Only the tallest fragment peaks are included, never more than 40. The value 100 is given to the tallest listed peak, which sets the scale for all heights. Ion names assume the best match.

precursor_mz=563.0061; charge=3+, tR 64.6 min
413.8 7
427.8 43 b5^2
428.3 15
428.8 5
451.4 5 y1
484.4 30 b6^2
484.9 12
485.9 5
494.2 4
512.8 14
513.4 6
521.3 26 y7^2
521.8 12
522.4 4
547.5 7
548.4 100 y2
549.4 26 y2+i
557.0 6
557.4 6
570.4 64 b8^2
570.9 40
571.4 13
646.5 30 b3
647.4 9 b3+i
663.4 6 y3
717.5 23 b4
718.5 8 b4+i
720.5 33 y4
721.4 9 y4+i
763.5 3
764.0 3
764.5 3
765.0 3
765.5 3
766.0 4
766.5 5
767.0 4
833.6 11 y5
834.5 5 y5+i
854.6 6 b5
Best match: [+304.2071]-VLEAHLGDPK[+304.2071]
Confidence: 99%
Other candidates: nothing close
Modified residues: a TMTpro tag on the N-terminus and a TMTpro tag on K10 | Bond coverage: 7 of 9 | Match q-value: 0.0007 | Protein: Membrane-bound transcription factor site-1 protease (MBTPS1, G7NPE6) | Protein's organism: Macaca mulatta | Precursor neutral mass: 1685.996 Da

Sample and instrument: The sample analysed here came from Macaca mulatta. Sample conditions: run type: fraction series; material: seminal fluid; mixed conditions: pre-THC, moderate THC, heavy THC and post-discontinuation samples plus pooled reference. The digest was prepared with trypsin. The data come from Orbitrap Fusion. Fragment masses are of low resolution, good to about 0.5 m/z.